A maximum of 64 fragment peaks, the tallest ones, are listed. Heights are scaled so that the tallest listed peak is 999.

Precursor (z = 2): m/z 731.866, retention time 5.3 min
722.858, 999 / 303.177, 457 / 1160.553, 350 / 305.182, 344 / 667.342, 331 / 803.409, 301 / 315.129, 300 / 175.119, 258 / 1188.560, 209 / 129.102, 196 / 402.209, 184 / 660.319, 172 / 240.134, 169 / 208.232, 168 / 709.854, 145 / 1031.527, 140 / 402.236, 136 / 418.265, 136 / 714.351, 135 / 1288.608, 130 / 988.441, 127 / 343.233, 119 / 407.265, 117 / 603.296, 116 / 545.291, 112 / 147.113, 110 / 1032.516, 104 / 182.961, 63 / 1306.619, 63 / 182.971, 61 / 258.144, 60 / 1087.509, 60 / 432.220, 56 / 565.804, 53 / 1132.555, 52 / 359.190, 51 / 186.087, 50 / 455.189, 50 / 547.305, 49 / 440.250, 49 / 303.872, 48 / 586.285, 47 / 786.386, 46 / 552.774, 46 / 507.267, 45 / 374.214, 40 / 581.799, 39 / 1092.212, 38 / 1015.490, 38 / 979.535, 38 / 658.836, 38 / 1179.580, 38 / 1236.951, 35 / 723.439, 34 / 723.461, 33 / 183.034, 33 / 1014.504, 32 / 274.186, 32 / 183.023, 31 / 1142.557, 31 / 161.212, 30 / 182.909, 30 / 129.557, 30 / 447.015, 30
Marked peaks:
| m/z | ion |
|---|---|
| 175.119 | y(1) |
| 303.177 | y(2) |
| 432.220 | y(3) |
| 803.409 | y(6) |
| 402.209 | y(6)^2 |
| 552.774 | y(9)^2 |
| 603.296 | y(10)^2 |
| 667.342 | y(11)^2 |
| 258.144 | b(2) |
| 359.190 | b(3) |
| 545.291 | b(5) |
| 660.319 | b(6) |
| 1160.553 | b(10) |
| 1288.608 | b(11) |
| 786.386 | y(6)-17 |
| 988.441 | y(8)-17 |
| 1087.509 | y(9)-17 |
| 1188.560 | y(10)-17 |
| 658.836 | y(11)-17^2 |
| 240.134 | b(2)-18 |
| 440.250 | b(4)-18 |
| 1132.555 | a(10) |
| 722.858 | precursor-18^2 |
Proposed sequence: EKTVSDTNREQR - 99%
Modified residues: none
Explained intensity: 57%
Cleavages seen: 8 of 11
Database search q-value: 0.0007
Protein: Titin (TTN, Q8WZ42)
Residues: 3921-3932
Taxon: Homo sapiens
Neutral mass: 1461.717 Da
Order not shown by the fragments: V4-S5, T7-R9

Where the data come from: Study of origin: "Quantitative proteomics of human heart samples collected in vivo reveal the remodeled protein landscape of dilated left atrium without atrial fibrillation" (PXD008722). organism=Homo sapiens. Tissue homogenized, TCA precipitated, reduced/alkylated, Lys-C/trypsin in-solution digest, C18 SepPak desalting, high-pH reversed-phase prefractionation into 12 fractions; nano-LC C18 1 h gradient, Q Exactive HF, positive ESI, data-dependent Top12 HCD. Conditions of this sample: material: right atrium biopsy; clinical group: mitral valve regurgitation; fraction: 2. Proteolytic enzyme: trypsin. The fragmentation method was HCD.